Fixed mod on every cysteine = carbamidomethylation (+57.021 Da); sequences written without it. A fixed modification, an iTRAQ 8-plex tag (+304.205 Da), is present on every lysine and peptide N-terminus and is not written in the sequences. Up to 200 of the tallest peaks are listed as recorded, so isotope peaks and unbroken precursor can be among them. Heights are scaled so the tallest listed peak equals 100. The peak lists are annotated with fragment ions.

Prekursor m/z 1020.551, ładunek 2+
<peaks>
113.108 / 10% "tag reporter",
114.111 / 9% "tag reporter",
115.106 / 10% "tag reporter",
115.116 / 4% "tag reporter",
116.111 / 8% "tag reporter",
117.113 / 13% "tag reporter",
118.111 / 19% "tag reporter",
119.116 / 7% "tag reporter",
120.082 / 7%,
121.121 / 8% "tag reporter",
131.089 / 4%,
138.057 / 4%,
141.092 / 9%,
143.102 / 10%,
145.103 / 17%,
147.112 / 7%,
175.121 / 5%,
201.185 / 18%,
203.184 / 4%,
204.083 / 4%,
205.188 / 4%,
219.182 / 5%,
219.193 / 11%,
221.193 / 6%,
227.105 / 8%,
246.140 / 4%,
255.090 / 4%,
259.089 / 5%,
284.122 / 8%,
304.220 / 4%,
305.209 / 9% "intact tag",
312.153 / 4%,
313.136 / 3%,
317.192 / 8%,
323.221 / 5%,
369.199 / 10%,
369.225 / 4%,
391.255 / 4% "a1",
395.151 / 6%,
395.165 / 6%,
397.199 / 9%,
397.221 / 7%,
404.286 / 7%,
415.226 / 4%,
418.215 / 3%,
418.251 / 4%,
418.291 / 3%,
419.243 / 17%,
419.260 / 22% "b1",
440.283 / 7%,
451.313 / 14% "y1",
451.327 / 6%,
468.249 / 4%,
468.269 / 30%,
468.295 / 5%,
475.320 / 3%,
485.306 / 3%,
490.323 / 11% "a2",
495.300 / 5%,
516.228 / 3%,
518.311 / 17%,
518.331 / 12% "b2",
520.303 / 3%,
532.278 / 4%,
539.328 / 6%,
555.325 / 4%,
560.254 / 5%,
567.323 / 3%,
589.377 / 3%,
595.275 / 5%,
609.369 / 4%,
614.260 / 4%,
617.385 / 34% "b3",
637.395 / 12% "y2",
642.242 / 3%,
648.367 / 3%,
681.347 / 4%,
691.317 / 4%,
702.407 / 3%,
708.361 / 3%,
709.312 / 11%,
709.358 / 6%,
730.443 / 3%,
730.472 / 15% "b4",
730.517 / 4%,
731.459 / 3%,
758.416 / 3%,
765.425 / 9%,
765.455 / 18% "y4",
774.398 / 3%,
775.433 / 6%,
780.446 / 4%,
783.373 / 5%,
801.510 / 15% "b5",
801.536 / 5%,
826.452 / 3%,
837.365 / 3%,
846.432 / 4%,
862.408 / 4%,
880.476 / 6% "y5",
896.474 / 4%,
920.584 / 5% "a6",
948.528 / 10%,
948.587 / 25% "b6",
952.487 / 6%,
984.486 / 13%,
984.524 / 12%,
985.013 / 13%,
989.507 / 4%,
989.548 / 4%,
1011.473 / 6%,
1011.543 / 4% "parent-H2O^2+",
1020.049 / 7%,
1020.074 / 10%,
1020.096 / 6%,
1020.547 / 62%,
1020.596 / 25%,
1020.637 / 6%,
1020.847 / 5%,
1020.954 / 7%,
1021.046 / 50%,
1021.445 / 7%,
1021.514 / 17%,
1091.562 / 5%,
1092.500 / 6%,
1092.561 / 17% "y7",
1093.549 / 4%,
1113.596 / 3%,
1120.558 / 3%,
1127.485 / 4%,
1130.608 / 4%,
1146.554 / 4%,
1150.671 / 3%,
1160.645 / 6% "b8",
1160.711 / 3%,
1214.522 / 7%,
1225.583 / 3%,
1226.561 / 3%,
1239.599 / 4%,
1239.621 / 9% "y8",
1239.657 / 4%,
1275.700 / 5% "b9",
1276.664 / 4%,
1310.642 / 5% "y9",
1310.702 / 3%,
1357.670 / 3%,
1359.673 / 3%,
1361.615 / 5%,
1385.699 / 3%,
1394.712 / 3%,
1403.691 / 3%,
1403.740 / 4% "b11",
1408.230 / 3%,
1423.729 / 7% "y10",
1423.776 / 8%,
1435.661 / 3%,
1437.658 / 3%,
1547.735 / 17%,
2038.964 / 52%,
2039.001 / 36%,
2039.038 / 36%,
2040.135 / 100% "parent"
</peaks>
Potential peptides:
* NVVIAFPDDGAWK [0.90]
Calculated monoisotopic mass: 2039.1301 Da
Intensity explained: 31%
Bonds covered: 10 of 12
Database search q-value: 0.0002
Neutral mass: 2039.087 Da

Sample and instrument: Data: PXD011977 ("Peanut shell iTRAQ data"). The biological source of the sample is Arachis hypogaea. The sample: run type: fraction series; material: shell; extract: high-pH reversed-phase peptide fraction; itraq channels: mixed treatment conditions. Digestion enzyme: trypsin. Instrument | TripleTOF 5600.